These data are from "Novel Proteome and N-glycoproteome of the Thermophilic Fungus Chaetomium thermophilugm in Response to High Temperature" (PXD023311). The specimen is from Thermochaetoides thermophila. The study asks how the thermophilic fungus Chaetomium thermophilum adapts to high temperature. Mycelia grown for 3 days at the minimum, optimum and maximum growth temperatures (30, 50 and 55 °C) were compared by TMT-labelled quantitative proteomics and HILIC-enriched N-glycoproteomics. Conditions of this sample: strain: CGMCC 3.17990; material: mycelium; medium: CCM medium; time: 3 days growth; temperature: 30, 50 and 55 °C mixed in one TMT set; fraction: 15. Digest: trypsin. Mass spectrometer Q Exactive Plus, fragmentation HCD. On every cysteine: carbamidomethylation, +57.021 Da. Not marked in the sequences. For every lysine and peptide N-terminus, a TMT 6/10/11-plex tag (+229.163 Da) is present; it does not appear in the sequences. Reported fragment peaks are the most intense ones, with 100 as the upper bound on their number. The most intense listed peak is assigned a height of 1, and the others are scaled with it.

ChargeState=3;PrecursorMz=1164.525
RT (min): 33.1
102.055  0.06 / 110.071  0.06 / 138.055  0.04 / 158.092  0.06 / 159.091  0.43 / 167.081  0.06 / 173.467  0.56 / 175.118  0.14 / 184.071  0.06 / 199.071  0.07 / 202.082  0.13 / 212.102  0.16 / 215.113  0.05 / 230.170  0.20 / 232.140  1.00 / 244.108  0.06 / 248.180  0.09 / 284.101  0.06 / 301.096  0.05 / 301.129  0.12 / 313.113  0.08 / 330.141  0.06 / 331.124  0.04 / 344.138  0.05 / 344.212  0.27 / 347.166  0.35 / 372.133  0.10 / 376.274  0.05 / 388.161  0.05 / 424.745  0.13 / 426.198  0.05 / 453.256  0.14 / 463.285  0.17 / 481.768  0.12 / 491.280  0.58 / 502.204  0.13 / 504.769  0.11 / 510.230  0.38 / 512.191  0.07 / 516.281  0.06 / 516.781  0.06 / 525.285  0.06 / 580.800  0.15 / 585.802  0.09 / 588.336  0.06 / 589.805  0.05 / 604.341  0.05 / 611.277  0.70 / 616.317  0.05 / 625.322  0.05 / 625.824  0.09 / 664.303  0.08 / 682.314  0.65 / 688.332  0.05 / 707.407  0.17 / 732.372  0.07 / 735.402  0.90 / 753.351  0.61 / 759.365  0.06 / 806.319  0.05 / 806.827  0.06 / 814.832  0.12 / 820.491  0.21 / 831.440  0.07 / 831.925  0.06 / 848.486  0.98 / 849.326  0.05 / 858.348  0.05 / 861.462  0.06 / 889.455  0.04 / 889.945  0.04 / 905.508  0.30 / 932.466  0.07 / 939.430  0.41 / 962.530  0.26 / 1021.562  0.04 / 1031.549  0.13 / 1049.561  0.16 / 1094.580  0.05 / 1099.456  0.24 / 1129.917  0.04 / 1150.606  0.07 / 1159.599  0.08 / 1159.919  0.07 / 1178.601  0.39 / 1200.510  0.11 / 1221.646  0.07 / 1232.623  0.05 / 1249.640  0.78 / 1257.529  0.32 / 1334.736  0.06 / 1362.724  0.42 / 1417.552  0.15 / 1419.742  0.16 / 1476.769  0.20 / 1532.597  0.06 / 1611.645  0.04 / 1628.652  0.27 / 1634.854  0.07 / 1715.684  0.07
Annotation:
m/z 175.118: y1 +R
m/z 232.140: y2 +G
m/z 347.166: y3 +N[Deamidated]
m/z 510.230: y4 +Y
m/z 611.277: y5 +T
m/z 682.314: y6 +A
m/z 753.351: y7 +A
m/z 939.430: y8 +W
m/z 1099.456: y9 +C
m/z 1200.510: y10 +T
m/z 1257.529: y11 +G
m/z 1417.552: y12 +C
m/z 1628.652: y14 +PN
m/z 814.832: y14^2
m/z 1715.684: y15 +S
m/z 858.348: y15^2
m/z 344.212: b1 +N
m/z 491.280: b2 +F
m/z 588.336: b3 +P
m/z 735.402: b4 +F
m/z 848.486: b5 +I
m/z 905.508: b6 +G
m/z 962.530: b7 +G
m/z 1049.561: b8 +S
m/z 1178.601: b9 +E
m/z 1249.640: b10 +A
m/z 1362.724: b11 +I
m/z 1419.742: b12 +G
m/z 1476.769: b13 +G
m/z 158.092: y1-NH3
m/z 215.113: y2-NH3
m/z 330.141: y3-NH3
m/z 664.303: y6-H2O
m/z 806.319: y14-NH3^2
m/z 1031.549: b8-H2O
m/z 1232.623: b10-NH3
m/z 463.285: a2
m/z 707.407: a4
m/z 820.491: a5
m/z 1021.562: a8
m/z 1150.606: a9
m/z 1221.646: a10
m/z 1334.736: a11
m/z 184.071: internal NS-H2O
m/z 202.082: internal NS
m/z 212.102: internal PN
m/z 244.108: internal GW
m/z 301.129: internal WN
m/z 331.124: internal GGSE
m/z 372.133: internal PNC
m/z 388.161: internal WNS
m/z 102.055: immonium E
m/z 159.091: immonium W
m/z 230.170: tag ion
m/z 806.827: y14-NH3^2 iso1
Suggested sequence: NFPFIGGSEAIGGWNSPNCGTCWAATYN[Deamidated]GR - firm, 99%
Modified residues: deamidation on N28; Matched intensity: 79%; Backbone bonds with an ion: 27 of 29; Species: Chaetomium thermophilum; Neutral mass: 3490.553 Da